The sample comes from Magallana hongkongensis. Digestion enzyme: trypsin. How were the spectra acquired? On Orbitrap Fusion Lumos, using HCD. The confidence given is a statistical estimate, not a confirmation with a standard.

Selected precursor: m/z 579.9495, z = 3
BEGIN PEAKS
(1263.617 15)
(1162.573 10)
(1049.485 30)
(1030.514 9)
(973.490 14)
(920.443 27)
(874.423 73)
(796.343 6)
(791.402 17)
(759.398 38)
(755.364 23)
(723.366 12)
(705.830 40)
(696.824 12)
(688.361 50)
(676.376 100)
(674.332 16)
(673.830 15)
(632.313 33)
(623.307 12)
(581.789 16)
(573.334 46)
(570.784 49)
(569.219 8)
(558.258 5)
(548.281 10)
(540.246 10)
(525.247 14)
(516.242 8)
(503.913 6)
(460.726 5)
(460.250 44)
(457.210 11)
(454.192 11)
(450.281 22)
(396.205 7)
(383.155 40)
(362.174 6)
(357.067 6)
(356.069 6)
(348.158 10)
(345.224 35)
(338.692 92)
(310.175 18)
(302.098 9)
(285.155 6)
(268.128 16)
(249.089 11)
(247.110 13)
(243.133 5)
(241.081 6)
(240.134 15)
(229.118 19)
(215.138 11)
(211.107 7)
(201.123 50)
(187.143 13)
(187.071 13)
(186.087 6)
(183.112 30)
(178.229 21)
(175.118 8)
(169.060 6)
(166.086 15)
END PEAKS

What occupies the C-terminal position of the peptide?
Lysine, symbol K.

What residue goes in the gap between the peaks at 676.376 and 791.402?
Measured gap 115.026 versus residue mass 115.027: a match to aspartate (D).

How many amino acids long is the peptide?
14 residues in total.

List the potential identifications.
EVVM(+15.99)TLEEDPEFRK, 0.99

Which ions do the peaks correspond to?
TL-CO internal at 187.143; a2 at 201.123; b2-H2O at 211.107; TL internal at 215.138; b2 at 229.118; LE internal at 243.133; VM(+15.99) internal at 247.110; M(+15.99)T internal at 249.089; b3-H2O at 310.175; y5++ at 338.692; VM(+15.99)T internal at 348.158; M(+15.99)TL internal at 362.174; y6++ at 396.205; y3 at 450.281; b4-H2O at 457.210; y7++ at 460.726; y12+++ at 503.913; y8-H2O++ at 516.242; y8++ at 525.247; b5-H2O at 558.258; y9++ at 581.789; y10-H2O++ at 623.307; y10++ at 632.313; y11-CH4SO++ at 673.830; y11-CH4SO++ iso1 at 674.332; y5 at 676.376; y11-H2O++ at 696.824; y11++ at 705.830; y12-CH4SO++ at 723.366; y12++ at 755.364; y6 at 791.402; y7 at 920.443; y8 at 1049.485; y9 at 1162.573; y10 at 1263.617